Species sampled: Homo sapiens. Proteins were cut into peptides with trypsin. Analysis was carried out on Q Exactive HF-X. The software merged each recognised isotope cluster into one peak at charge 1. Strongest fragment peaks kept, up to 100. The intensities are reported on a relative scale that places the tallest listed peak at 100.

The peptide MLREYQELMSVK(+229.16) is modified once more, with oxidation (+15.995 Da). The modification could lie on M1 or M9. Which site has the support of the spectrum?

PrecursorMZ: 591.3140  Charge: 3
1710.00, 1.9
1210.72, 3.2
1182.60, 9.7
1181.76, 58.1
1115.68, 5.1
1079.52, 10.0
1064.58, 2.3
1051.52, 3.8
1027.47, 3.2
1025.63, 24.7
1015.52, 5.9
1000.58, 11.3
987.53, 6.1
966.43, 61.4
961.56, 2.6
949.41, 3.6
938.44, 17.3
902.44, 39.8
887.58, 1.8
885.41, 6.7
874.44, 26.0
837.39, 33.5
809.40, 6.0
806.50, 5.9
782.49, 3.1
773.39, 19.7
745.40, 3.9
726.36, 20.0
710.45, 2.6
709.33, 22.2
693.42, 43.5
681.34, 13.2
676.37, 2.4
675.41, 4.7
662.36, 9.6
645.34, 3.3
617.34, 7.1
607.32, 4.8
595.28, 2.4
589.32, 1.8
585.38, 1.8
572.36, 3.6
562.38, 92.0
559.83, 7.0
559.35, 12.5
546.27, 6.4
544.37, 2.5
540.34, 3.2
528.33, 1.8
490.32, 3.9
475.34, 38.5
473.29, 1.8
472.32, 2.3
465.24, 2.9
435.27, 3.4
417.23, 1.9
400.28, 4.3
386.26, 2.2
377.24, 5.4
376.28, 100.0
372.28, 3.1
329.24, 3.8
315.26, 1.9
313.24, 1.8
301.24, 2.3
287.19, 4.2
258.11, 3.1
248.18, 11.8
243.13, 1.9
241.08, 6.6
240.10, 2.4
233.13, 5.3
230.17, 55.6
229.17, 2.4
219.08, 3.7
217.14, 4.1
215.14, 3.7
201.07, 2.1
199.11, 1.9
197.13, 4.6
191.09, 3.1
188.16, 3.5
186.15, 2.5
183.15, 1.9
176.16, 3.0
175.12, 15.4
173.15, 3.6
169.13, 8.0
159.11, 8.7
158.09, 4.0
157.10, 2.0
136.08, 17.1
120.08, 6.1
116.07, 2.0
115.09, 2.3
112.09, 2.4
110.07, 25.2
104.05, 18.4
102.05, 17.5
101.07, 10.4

A fit to y4 at 693.42, b6 at 837.39 and b7 at 966.43 is obtained with M1 and not with M9. The modification is located at M1, i.e. M(+15.99)LREYQELMSVK(+229.16).

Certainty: 99%
Interpreted peaks: {"376.28": "y1", "562.38": "y3", "966.43": "b7", "230.17": "intact tag", "693.42": "y4", "902.44": "b7-CH4SO", "475.34": "y2", "837.39": "b6", "709.33": "b5", "773.39": "b6-CH4SO", "104.05": "immonium M", "102.05": "immonium E", "938.44": "a7", "136.08": "immonium Y", "681.34": "a5", "101.07": "immonium Q", "1079.52": "b8", "546.27": "b4", "809.40": "a6", "806.50": "y5", "1015.52": "b8-CH4SO", "233.13": "a2", "675.41": "y4-H2O", "197.13": "b2-CH4SO", "1051.52": "a8", "219.08": "int MS", "215.14": "int EL-CO", "949.41": "b7-NH3", "645.34": "b5-CH4SO", "191.09": "int MS-CO", "258.11": "int QE", "544.37": "y3-H2O", "112.09": "immonium R-NH3", "240.10": "int QE-H2O", "201.07": "int MS-H2O", "417.23": "b3", "243.13": "int EL"}